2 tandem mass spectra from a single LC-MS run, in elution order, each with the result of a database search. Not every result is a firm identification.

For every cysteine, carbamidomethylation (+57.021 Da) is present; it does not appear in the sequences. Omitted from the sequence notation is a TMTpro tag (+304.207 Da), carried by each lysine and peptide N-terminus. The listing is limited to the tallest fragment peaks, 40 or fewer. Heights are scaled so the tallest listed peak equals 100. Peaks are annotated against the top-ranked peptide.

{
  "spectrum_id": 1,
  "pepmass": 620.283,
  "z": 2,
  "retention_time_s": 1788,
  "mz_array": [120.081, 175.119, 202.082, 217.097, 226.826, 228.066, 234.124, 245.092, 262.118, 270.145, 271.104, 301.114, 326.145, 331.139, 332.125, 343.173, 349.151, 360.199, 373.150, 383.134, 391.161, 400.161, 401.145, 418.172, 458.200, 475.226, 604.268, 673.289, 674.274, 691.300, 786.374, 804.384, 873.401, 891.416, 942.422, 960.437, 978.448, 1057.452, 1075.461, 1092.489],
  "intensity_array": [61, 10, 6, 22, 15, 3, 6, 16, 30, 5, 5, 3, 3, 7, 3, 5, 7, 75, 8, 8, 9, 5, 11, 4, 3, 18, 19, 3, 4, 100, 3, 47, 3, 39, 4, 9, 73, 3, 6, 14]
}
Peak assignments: none
Best match: no peptide assigned

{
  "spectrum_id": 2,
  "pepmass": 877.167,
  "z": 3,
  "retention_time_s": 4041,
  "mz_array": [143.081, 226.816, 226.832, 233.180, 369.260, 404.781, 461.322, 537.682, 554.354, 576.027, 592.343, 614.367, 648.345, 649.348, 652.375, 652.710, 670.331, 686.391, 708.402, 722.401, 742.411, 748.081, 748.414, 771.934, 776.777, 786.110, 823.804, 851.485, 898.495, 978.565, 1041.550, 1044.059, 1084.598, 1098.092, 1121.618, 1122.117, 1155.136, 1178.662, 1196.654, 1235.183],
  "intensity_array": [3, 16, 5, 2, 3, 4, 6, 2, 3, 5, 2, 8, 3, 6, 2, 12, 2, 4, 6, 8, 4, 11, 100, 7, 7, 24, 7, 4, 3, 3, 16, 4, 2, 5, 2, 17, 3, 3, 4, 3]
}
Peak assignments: none
Best match: not identified

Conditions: This one is from Bdellovibrio bacteriovorus HD100. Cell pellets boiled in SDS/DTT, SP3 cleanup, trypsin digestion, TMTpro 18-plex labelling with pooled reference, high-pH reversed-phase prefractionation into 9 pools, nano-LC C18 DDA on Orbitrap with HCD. Experimental condition: strain: HD100 and K-12 MG1655; material: cell pellet; genotype: wild type; medium: Ca/HEPES buffer. The digest was prepared with trypsin. MS/MS acquired on Orbitrap Fusion Lumos.